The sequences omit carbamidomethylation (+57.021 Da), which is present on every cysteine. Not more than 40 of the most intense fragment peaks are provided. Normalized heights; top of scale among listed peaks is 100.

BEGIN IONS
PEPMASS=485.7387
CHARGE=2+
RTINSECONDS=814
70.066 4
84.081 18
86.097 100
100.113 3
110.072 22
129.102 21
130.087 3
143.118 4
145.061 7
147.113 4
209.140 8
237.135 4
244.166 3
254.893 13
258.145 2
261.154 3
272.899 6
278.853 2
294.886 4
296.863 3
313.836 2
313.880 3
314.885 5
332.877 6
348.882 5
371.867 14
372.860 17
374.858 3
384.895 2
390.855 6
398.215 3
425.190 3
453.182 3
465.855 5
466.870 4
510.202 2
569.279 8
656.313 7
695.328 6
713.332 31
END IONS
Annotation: 147.113 [y1 +K], 261.154 [y3 +GG], 398.215 [y4 +H], 569.279 [y7 +GGG], 656.313 [y8 +S], 713.332 [y9 +G], 145.061 [b2 +SG], 258.145 [b3 +I], 129.102 [y1-H2O], 130.087 [y1-NH3], 695.328 [y9-H2O], 84.081 [Imm-K-NH3], 86.097 [Imm-L/I], 110.072 [Imm-H]
Match: SGIGSGGGHGGK
Est. probability: 99%
Formula: C38H63N15O15
Calculated mass: 969.4628 Da
Mass error: +0.0 ppm
Explained intensity: 64%
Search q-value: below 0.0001
Precursor neutral mass: 969.463 Da
Order not shown by the fragments: S1-G2

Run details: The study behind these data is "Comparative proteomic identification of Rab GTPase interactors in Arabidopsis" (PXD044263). Taxon: Arabidopsis thaliana. Sample conditions: strain: Col-0; material: roots; treatment: naphthyl acetic acid; dose: 5 µM; time: 3 days after treatment (17 days growth); medium: 0.3x Murashige and Skoog, 1% sucrose, liquid; extract: anti-GFP co-immunoprecipitation of crosslinked microsomes. Proteolytic enzyme: trypsin. Which instrument? Q Exactive.